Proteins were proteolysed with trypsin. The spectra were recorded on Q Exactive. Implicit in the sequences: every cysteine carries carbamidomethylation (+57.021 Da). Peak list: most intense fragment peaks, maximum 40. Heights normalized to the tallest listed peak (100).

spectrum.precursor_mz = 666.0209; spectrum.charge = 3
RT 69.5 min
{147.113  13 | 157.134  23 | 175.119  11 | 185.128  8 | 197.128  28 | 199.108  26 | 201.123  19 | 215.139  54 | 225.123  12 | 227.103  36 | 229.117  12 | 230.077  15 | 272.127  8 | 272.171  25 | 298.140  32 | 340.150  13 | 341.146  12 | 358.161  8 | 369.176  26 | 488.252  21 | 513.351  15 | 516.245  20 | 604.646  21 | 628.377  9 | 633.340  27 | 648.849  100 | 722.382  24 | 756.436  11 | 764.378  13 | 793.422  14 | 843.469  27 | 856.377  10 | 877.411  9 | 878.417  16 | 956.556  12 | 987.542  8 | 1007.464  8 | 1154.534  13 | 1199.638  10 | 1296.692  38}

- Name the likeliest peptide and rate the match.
  ALPEAAFPGGELSQDLKPR, 0.99

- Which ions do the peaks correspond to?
  648.849 = y(12)^2, 1296.692 = y(12), 227.103 = int(PE), 298.140 = int(PEA), 843.469 = y(7), 199.108 = int(PE-28), 369.176 = int(PEAA), 272.171 = y(2), 722.382 = y(13)^2, 157.134 = a(2), 604.646 = y(17)^3, 516.245 = int(PEAAF), 201.123 = int(LS), 513.351 = y(4), 793.422 = y(15)^2, 341.146 = int(PGGE), 956.556 = y(8), 229.117 = int(DL), 756.436 = y(6), 175.119 = y(1), 1199.638 = y(11), 628.377 = y(5), 185.128 = b(2), 272.127 = int(EAA)